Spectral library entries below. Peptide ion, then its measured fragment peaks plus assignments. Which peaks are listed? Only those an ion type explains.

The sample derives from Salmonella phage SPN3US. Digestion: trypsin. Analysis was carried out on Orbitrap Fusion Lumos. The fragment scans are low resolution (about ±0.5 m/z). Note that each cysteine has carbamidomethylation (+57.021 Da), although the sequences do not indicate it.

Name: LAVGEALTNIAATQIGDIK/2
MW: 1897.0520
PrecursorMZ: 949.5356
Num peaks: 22
147.07 23 y(1)
157.10 45 a(2)
185.13 88 b(2)
260.25 54 y(2)
284.20 28 b(3)
357.21 55 y(3)-H2O
414.21 26 y(4)-H2O
432.26 62 y(4)
442.26 52 a(5)
470.30 33 b(5)
513.28 37 a(6)
541.32 47 b(6)
545.33 56 y(5)
656.37 22 y(6)-NH3
673.34 29 y(6)
774.42 49 y(7)
775.45 30 y(7) 13C
845.47 50 y(8)
916.50 100 y(9)
1029.58 26 y(10)
1143.62 32 y(11)
1244.67 38 y(12)
Probability correct: 99%

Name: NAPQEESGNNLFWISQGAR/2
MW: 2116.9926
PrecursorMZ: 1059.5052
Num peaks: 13
120.07 14 imm(F)
175.05 48 y(1)
229.08 100 y(2)-NH3
286.13 19 y(3)-NH3
303.16 18 y(3)
411.26 17 b(4)
518.22 31 y(5)
631.44 29 y(6)
738.32 16 b(7)-H2O
756.23 16 b(7)
817.47 20 y(7)
1041.36 26 b(10)
1191.55 15 y(10)
Probability correct: 99%

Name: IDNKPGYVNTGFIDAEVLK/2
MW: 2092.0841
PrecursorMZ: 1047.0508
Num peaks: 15
129.12 100 y(1)-H2O
136.08 17 imm(Y)
147.11 37 y(1)
201.09 19 a(2)
229.13 38 b(2)
243.12 52 y(2)-NH3
260.16 37 y(2)
341.10 33 y(3)-H2O
343.14 27 b(3)
359.21 22 y(3)
454.17 15 b(4)-NH3
488.26 14 y(4)
559.28 26 y(5)
674.29 13 y(6)
788.46 15 b(7)
Probability correct: 99%